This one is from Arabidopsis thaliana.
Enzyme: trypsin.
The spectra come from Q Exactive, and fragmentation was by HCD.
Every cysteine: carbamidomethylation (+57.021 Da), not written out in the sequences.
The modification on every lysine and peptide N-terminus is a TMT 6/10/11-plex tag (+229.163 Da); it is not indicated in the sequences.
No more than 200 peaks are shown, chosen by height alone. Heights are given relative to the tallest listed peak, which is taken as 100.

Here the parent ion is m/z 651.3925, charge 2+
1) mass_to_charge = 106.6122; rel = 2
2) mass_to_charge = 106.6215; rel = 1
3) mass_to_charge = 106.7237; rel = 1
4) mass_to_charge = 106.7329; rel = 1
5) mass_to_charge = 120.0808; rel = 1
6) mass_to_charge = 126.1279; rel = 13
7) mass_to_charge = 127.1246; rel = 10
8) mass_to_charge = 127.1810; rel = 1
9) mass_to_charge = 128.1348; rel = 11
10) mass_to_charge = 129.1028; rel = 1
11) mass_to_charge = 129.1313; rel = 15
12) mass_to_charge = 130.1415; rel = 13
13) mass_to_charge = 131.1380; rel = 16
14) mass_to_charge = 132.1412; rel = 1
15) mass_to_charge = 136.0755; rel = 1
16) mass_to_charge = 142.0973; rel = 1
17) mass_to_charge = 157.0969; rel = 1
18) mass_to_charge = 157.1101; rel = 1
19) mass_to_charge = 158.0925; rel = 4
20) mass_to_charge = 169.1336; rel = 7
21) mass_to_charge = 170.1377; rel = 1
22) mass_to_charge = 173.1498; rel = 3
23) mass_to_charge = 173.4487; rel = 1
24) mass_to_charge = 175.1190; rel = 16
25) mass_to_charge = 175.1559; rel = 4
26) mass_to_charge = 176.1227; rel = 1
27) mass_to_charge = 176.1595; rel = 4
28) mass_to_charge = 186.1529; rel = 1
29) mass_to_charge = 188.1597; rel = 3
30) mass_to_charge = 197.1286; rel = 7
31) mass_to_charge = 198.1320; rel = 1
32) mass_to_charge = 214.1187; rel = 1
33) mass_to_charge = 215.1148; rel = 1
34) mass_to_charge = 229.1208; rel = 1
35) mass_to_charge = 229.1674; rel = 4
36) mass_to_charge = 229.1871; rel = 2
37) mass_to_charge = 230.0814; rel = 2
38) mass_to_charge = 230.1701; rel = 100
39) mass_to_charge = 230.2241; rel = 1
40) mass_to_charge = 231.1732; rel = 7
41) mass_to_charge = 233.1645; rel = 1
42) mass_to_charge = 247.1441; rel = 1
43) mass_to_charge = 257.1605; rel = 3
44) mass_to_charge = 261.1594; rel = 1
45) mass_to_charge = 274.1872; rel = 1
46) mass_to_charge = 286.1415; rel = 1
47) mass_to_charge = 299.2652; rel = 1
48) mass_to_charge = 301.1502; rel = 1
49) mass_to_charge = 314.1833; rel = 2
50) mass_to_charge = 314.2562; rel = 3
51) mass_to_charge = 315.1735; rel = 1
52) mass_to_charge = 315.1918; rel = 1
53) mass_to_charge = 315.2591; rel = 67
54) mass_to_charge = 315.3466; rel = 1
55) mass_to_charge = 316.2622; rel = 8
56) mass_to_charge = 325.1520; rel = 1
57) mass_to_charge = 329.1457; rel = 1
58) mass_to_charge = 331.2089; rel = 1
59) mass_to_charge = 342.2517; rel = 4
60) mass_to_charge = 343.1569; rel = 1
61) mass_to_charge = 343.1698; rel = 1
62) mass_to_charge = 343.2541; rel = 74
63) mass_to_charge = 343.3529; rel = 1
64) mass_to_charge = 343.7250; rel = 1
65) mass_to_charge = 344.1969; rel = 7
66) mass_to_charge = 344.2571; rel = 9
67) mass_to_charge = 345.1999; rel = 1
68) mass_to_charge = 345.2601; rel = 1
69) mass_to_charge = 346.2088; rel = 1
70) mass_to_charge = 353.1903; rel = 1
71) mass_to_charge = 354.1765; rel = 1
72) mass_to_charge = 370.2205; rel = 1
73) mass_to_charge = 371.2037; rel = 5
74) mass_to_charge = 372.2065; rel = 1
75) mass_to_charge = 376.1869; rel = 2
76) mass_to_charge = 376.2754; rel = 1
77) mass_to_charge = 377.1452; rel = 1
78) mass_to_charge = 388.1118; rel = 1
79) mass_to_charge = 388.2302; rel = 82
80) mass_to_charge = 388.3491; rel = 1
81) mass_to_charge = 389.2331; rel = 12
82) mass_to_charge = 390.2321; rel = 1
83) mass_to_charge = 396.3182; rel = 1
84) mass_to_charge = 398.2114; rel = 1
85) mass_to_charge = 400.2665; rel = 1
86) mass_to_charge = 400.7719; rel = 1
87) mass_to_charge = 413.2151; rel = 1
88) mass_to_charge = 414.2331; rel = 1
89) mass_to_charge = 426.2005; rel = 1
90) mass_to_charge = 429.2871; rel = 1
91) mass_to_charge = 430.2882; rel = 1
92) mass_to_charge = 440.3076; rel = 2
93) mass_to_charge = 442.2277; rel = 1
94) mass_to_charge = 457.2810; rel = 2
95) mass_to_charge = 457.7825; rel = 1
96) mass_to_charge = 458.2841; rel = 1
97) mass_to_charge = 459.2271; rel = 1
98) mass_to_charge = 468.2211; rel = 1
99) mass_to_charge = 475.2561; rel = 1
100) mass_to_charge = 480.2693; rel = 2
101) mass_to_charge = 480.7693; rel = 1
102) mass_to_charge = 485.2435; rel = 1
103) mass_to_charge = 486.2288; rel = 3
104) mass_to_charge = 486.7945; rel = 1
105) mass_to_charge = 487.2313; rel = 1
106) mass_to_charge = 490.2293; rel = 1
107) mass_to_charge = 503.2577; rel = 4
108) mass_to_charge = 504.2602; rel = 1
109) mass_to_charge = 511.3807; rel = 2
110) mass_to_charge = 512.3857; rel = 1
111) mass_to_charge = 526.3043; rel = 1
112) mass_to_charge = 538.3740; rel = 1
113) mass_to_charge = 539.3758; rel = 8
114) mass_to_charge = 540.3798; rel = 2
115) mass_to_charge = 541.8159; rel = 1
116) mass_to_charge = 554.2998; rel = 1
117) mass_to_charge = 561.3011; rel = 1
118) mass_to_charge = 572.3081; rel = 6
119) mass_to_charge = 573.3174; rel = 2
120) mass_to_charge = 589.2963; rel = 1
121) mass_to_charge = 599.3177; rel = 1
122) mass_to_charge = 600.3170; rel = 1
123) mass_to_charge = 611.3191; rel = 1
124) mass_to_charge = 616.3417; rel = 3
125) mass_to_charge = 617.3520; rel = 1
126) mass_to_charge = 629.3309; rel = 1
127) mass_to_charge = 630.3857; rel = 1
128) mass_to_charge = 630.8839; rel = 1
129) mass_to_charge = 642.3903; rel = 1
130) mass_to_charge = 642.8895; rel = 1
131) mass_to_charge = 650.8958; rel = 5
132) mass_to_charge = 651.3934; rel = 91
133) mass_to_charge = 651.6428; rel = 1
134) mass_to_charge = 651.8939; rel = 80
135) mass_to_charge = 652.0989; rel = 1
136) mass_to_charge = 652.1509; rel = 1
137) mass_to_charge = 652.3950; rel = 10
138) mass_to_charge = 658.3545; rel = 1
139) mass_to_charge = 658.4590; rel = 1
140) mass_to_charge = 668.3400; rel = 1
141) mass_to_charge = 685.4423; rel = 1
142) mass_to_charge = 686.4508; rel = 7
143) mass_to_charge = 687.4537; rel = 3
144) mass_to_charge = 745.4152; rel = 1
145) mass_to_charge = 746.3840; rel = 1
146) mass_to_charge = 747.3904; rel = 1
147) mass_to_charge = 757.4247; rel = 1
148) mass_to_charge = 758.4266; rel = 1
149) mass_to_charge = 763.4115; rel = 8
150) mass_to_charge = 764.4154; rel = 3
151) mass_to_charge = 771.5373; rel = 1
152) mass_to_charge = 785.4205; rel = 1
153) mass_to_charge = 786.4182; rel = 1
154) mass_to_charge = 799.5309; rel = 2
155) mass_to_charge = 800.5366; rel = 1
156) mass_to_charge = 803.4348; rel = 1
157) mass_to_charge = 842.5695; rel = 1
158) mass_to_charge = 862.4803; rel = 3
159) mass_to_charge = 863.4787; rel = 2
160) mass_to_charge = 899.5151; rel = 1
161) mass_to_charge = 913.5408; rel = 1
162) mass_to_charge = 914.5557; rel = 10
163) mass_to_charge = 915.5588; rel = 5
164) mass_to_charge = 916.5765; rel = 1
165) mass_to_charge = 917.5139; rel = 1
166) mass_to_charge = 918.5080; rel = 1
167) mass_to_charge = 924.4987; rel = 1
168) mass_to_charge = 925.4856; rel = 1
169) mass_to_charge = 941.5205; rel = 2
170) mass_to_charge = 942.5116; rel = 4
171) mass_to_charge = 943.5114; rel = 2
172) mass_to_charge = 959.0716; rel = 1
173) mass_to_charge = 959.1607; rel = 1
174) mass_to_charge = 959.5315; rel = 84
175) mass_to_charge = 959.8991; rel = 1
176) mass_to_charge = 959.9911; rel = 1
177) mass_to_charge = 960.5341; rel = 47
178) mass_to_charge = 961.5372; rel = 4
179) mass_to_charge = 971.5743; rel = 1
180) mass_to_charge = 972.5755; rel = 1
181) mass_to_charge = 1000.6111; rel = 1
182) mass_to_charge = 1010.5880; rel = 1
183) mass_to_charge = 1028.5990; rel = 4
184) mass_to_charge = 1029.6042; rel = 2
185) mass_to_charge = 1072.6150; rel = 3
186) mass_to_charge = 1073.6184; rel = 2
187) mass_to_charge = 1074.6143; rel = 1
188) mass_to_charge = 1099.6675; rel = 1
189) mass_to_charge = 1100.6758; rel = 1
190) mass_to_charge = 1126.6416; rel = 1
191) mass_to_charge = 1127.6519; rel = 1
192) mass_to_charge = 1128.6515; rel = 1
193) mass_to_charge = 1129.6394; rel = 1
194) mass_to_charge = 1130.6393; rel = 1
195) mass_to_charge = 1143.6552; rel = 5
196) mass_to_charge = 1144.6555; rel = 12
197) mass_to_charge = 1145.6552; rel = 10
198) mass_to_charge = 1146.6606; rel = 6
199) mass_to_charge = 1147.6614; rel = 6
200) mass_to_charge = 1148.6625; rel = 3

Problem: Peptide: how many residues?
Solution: The peptide is 10 residues long.

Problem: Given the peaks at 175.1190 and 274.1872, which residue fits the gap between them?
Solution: A difference of 99.0682 is observed; it matches valine (V), residue mass 99.0684.

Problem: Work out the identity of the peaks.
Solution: tag ion (230.1701); prec++ (651.3934); y9 (959.5315); y4 (388.2302); prec++ isotope (651.8939); b1 (343.2541); a1 (315.2591); y9 isotope (960.5341); reporter ion (131.1380); y1 (175.1190); reporter ion (129.1313); reporter ion (130.1415); reporter ion (126.1279); y4 isotope (389.2331); reporter ion (128.1348); reporter ion (127.1246); b6 (914.5557); prec++ 2nd isotope (652.3950); b3 (539.3758); a1 isotope (316.2622); y7 (763.4115); int PV (197.1286); b4 (686.4508); int PVF (344.1969); int PV-CO (169.1336); tag ion isotope (231.1732); int PVFLD (572.3081); b6 isotope (915.5588); y4-NH3 (371.2037); b8 (1028.5990); y9 2nd isotope (961.5372); y9-NH3 (942.5116); y5 (503.2577); y1-NH3 (158.0925); y8 (862.4803); y6 (616.3417); y7 isotope (764.4154); b4 isotope (687.4537); y2-NH3 (257.1605); y5-NH3 (486.2288); b8 isotope (1029.6042); b5 (799.5309); int FLD (376.1869); b2 (440.3076); y3-NH3 (314.1833); y9-NH3 isotope (943.5114); int PVFL (457.2810); y9-H2O (941.5205); b3 isotope (540.3798); a3 (511.3807); y9++ (480.2693); y8 isotope (863.4787); int DGGV (329.1457); int PVF isotope (345.1999); prec-H2O++ (642.3903); y6-NH3 (599.3177); y3 (331.2089); int GGV (214.1187); y7-NH3 (746.3840); prec-H2O++ isotope (642.8895); imm(F) (120.0808); b7 (971.5743); b5 isotope (800.5366); y2 (274.1872); y4-H2O (370.2205); y9++ isotope (480.7693); y1 isotope (176.1227); int FL-CO (233.1645); int GV-CO (129.1028); y5 isotope (504.2602); y4-NH3 isotope (372.2065); int PVFL isotope (458.2841); int FL (261.1594); int LDG (286.1415); y5-NH3 isotope (487.2313); b7 isotope (972.5755); y1-H2O (157.1101); y5-H2O (485.2435); int PV isotope (198.1320); reporter ion isotope (132.1412); int PV-CO isotope (170.1377); int VF (247.1441); b8-H2O (1010.5880); y7-NH3 isotope (747.3904); a5 (771.5373); a3 isotope (512.3857); int GV (157.0969); int PVFLDG (629.3309); int VFLD (475.2561); y6-NH3 isotope (600.3170)

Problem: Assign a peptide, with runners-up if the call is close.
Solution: IPVFLDGGVR - very strong, 99%